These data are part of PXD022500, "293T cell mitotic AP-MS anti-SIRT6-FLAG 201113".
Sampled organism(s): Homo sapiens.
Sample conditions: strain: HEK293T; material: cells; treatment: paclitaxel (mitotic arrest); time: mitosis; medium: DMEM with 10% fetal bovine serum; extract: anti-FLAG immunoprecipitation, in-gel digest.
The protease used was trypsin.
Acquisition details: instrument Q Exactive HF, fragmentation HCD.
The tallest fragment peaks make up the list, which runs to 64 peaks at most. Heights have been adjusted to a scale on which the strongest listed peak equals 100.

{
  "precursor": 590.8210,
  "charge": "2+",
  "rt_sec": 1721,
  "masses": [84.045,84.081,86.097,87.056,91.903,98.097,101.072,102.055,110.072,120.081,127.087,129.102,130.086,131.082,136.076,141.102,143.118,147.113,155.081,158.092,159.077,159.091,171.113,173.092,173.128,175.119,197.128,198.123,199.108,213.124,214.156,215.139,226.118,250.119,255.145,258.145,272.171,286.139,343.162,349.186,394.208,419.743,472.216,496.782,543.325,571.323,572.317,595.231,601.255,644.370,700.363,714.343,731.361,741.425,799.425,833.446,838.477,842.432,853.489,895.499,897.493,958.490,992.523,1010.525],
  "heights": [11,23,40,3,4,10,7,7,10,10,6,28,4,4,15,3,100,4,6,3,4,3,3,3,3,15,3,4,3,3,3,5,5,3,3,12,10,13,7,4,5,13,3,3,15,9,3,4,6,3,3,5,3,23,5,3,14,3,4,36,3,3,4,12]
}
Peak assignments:
a1: 143.118
immonium L/I: 86.097
y9: 895.499
y7: 741.425
y1: 175.119
y5: 543.325
y8: 838.477
b2: 286.139
y8^2: 419.743
y10: 1010.525
a2: 258.145
b3: 343.162
int GP-CO: 127.087
int GP: 155.081
int AS: 159.077
y10-H2O: 992.523
int AS-CO: 131.082
b1: 171.113
y6: 644.370
y1-NH3: 158.092
int PT: 199.108
Match: [Carbamidomethyl]-IDGPPTPASLR
Probability correct: 0.75
Lower-ranked matches: -
Observed mass: 1179.627 Da